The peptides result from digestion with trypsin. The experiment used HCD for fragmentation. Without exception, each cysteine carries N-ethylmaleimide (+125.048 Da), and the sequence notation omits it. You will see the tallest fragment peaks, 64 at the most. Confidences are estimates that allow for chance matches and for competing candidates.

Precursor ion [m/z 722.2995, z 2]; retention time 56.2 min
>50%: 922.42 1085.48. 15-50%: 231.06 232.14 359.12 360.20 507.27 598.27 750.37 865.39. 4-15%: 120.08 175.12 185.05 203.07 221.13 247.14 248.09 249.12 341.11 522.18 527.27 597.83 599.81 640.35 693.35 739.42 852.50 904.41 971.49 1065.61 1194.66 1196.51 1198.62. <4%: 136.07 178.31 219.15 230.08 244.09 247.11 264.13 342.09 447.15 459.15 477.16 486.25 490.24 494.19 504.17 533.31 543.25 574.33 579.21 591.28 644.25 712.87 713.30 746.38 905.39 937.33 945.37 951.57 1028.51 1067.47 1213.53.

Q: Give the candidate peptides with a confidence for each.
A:
#1 DDQYGDGWFQGR - 0.99

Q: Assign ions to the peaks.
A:
175.12 y1
232.14 y2
360.20 y3
507.27 y4
693.35 y5
750.37 y6
865.39 y7
922.42 y8
1085.48 y9
543.25 y9^2
1213.53 y10
231.06 b2
359.12 b3
522.18 b4
579.21 b5
937.33 b8
490.24 y4-NH3
904.41 y8-H2O
905.39 y8-NH3
1067.47 y9-H2O
1196.51 y10-NH3
598.27 y10-H2O^2
341.11 b3-H2O
342.09 b3-NH3
504.17 b4-H2O
203.07 a2
494.19 a4
713.30 p-H2O^2
230.08 int(GDG)
244.09 int(DQ)
120.08 imm(F)
136.07 imm(Y)

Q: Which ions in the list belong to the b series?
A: b2, b3, b4, b5 and b8.

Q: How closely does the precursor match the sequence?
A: Compared with the calculated m/z (722.2998), the error amounts to -0.5 ppm.

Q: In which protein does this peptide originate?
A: RHTO0S02e03246g1_1 (RHTO0S_02e03246g, A0A061AG28, Rhodotorula toruloides), residues 49 to 60; number of other genes with the same peptide: 2.